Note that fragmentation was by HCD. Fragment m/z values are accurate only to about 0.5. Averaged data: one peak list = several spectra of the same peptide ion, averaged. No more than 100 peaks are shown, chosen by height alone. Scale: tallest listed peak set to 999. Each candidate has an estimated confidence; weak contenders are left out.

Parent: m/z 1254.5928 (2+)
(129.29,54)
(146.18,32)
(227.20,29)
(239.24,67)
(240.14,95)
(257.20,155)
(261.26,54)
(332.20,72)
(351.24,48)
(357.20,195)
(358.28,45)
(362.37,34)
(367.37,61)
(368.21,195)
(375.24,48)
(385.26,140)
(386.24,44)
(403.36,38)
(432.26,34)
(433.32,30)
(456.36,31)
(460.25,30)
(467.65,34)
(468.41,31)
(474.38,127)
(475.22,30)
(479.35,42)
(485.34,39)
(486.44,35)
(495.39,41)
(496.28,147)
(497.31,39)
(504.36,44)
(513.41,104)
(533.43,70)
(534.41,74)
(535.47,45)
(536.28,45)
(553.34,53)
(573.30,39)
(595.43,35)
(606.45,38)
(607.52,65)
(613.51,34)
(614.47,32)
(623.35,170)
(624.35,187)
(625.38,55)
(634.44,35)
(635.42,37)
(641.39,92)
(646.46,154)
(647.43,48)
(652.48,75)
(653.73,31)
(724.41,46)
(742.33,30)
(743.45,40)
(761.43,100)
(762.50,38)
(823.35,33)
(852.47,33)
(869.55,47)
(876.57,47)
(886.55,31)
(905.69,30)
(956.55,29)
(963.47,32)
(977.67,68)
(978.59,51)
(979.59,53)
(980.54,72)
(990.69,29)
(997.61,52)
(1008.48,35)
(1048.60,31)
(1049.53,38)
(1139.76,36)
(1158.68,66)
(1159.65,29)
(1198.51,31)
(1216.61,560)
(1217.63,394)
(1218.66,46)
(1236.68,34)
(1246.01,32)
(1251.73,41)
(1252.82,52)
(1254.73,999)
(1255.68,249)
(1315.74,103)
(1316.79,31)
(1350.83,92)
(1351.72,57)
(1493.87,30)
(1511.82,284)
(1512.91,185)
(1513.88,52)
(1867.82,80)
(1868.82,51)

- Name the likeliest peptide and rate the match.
  QQQQQPMQPVVPAATDDGDAAAGGK
Conf.: 99%
Other possibilities: none

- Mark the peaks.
  * 1216.61 = y14
* 1217.63 = y14 iso1
* 1511.82 = y17
* 368.21 = b3-NH3
* 357.20 = a3
* 624.35 = b5-NH3
* 1512.91 = y17 iso1
* 623.35 = b5-H2O
* 257.20 = b2
* 646.46 = y8
* 496.28 = b4-NH3
* 385.26 = b3
* 474.38 = y6
* 513.41 = b4
* 1315.74 = y15
* 761.43 = y9
* 240.14 = b2-NH3
* 641.39 = b5
* 1867.82 = y20
* 332.20 = y4
* 980.54 = b8-NH3
* 977.67 = y11
* 239.24 = b2-H2O
* 367.37 = b3-H2O
* 625.38 = b5-NH3 iso1
* 261.26 = y3
* 979.59 = b8-H2O
* 997.61 = b8
* 978.59 = y11 iso1
* 1868.82 = y20 iso1
* 647.43 = y8 iso1
* 876.57 = y10
* 869.55 = b7
* 495.39 = b4-H2O
* 743.45 = y9-H2O
* 497.31 = b4-NH3 iso1
* 485.34 = a4
* 403.36 = y5
* 762.50 = y9 iso1
* 613.51 = a5
* 852.47 = b7-NH3
* 1198.51 = y14-H2O
* 456.36 = y6-H2O
* 1048.60 = y12
* 1316.79 = y15 iso1
* 475.22 = y6 iso1
* 1493.87 = y17-H2O

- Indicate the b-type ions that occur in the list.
  b2, b3, b4, b5, b7 and b8.

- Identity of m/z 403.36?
  What appears at m/z 403.36 is y5, namely the last 5 residues (AAGGK), charge 1+.

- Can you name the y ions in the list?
  y3, y4, y5, y6, y8, y9, y10, y11, y12, y14, y15, y17 and y20.